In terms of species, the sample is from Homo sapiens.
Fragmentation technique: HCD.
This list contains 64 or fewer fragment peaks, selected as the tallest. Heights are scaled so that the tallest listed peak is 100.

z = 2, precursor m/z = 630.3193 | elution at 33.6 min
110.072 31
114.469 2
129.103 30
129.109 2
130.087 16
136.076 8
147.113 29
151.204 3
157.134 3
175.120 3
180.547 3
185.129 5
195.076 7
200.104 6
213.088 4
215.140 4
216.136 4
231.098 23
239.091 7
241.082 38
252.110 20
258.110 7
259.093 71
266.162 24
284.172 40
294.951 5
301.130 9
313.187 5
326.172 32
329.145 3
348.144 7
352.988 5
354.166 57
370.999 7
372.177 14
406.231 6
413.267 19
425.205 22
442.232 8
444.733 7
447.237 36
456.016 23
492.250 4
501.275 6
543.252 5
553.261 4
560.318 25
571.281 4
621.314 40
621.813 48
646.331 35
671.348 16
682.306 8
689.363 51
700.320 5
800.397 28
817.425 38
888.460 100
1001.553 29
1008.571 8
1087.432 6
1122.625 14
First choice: Q(deam)EIAQELYHK
Assignment confidence: high
PTMs: deamidation on Q1; Chemical formula: C56H86N14O19; Theoretical neutral mass: 1258.6194 Da; Precursor mass error: +3.7 ppm; Bonds covered: 8 of 9; Neutral mass: 1258.624 Da; Residues whose order the peaks leave open: Q1-E2
Ions assigned:
888.460  y7
259.093  b2
354.166  b3-H2O
689.363  y5
621.813  precursor-H2O^2+i
621.314  precursor-H2O^2
284.172  y2
241.082  b2-H2O
817.425  y6
447.237  y3
110.072  immonium H
129.103  y1-H2O
1001.553  y8
147.113  y1
800.397  y6-NH3
560.318  y4
266.162  y2-H2O
231.098  a2
425.205  b4-H2O
130.087  y1-NH3
671.348  y5-H2O
372.177  b3
301.130  internal YH
136.076  immonium Y
682.306  b6-H2O
442.232  internal EIAQ
258.110  internal QE
444.733  y7^2
200.104  internal AQ
501.275  y8^2
700.320  b6
313.187  internal IAQ
185.129  internal IA
553.261  b5-H2O
329.145  internal AQE
157.134  internal IA-CO